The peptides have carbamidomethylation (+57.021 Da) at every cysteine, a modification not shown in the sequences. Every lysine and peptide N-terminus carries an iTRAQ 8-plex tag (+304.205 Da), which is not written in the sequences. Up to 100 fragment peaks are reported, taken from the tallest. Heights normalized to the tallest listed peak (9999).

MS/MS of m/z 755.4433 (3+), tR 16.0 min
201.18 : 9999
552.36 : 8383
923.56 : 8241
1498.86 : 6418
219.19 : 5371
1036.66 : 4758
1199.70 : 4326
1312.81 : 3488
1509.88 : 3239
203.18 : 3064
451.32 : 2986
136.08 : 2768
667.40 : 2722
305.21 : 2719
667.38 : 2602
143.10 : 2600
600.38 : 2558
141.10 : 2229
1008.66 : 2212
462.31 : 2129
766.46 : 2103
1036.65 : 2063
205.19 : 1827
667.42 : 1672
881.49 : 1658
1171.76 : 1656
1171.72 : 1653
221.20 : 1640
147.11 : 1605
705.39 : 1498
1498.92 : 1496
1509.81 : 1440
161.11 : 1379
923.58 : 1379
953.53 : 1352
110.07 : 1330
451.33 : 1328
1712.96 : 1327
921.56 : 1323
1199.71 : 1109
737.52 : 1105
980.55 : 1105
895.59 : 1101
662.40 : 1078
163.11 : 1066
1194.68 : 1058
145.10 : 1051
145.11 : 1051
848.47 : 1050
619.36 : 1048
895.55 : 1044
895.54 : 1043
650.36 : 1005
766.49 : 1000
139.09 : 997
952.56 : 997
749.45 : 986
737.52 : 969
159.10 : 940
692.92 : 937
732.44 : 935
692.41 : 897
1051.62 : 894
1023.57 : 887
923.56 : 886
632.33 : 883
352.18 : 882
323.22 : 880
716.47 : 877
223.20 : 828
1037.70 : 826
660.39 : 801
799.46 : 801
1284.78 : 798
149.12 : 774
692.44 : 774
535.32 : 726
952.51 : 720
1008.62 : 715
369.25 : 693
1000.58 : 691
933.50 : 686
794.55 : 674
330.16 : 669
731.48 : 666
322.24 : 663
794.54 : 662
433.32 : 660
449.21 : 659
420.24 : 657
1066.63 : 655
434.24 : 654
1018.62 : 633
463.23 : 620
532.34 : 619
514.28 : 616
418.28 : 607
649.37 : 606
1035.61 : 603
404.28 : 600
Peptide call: KGEIYLADVN(+0.98)TK (prob. 0.99)
PTMs: deamidation on N10
Elemental formula: C81[13C]21H170N23[15N]3O30
Explained intensity: 33%
Backbone bonds with an ion: 11 of 11
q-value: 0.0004
Source protein: Mitochondrial outer membrane protein porin (Ahy_A03g010952, A0A445DP69)
Protein positions: 107-118
Species: Arachis hypogaea
Stretches of unproven order: none
Identified fragments: 552.36 y2; 1498.86 b8; 1036.66 b4; 1312.81 b6; 451.32 y1; 136.08 imm Y; 305.21 tag ion; 667.38 y3; 600.38 b5++; 766.46 y4; 881.49 y5; 1509.81 y11-H2O; 923.58 b3; 1712.96 b10; 1199.71 b5; 737.52 b1; 895.59 a3; 848.47 b10-NH3++; 650.36 y3-NH3; 749.45 prec-H2O+++; 799.46 b9++; 692.44 b7++; 794.54 b2; 649.37 y3-H2O

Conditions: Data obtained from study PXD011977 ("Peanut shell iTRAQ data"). The material is from Arachis hypogaea. Recorded for this sample: run type: fraction series; material: shell; extract: high-pH reversed-phase peptide fraction; itraq channels: mixed treatment conditions. enzyme=trypsin. Spectrometer: TripleTOF 5600.